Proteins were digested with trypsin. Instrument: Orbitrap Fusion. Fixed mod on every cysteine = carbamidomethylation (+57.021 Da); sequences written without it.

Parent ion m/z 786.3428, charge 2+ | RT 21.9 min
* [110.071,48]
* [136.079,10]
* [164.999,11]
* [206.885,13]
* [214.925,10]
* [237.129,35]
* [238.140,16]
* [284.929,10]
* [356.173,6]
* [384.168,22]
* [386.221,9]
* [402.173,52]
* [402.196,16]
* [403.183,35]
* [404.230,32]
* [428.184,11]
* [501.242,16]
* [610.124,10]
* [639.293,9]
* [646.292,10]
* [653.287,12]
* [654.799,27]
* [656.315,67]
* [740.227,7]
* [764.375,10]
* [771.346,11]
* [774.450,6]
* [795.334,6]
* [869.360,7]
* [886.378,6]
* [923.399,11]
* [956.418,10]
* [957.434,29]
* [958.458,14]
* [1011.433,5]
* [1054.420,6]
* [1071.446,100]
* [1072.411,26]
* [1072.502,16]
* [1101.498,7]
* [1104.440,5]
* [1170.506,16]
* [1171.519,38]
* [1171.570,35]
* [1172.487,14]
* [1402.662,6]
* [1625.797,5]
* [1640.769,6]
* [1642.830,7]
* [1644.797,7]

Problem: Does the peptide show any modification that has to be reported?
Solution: None.

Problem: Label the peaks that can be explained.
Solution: 1071.45 (y(9)), 656.32 (y(5)), 402.17 (b(3)), 110.07 (H immonium), 404.23 (y(3)), 384.17 (b(3)-H2O), 501.24 (b(4)), 1170.51 (y(10)), 771.35 (y(6)), 956.42 (y(8)), 386.22 (y(3)-H2O), 639.29 (y(5)-NH3), 1054.42 (y(9)-NH3)

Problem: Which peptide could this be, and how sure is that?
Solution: TYHVDANDHDQTR - 99%

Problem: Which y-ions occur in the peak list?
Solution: y3, y5, y6, y8, y9 and y10.

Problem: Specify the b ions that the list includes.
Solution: b3 and b4.

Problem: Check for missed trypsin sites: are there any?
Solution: Missed cleavages: none.